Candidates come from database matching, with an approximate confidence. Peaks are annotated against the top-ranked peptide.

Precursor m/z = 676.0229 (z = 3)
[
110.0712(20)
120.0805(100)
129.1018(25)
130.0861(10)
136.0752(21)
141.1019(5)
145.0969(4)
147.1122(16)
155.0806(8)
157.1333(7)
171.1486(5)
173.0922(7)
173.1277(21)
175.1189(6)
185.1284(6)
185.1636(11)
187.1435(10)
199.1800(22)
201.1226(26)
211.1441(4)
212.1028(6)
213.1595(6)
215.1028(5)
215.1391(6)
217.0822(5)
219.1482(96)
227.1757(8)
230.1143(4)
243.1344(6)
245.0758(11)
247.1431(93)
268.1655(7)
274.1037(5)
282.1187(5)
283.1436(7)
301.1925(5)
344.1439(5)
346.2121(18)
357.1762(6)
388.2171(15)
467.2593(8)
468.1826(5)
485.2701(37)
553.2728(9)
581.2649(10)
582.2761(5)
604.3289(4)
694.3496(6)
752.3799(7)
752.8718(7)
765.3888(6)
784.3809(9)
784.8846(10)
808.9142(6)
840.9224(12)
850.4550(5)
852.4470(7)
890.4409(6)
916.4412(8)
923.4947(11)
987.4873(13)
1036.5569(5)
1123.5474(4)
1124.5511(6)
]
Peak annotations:
* 147.1122 = y1
* 388.2171 = y4
* 485.2701 = y5
* 916.4412 = y9
* 987.4873 = y10
* 784.3809 = y16(2+)
* 840.9224 = y17(2+)
* 890.4409 = y18(2+)
* 247.1431 = b2
* 346.2121 = b3
* 129.1018 = y1-H2O
* 130.0861 = y1-NH3
* 467.2593 = y5-H2O
* 923.4947 = y10-CH4SO
* 752.3799 = y16-CH4SO(2+)
* 808.9142 = y17-CH4SO(2+)
* 219.1482 = a2
* 155.0806 = int(PG)
* 157.1333 = int(IA-CO)
* 185.1284 = int(IA)
* 185.1636 = int(VL-CO)
* 212.1028 = int(NP)
* 213.1595 = int(VL)
* 217.0822 = int(ES)
* 274.1037 = int(GES)
* 282.1187 = int(SGH)
* 110.0712 = Imm-H
* 120.0805 = Imm-F
* 784.8846 = y16(2+) M+1
Hits:
1. VFVLGESGHIAGIM(+15.99)NPPGSK [90%]
Modified residues: oxidation on M14; Cleavages seen: 8 of 19; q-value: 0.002; Order not shown by the fragments: V1-F2, G5-I10, G12-N15, P17-S19

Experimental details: The digestion used trypsin. Mass spectrometer: Q Exactive. Fragmentation method: HCD.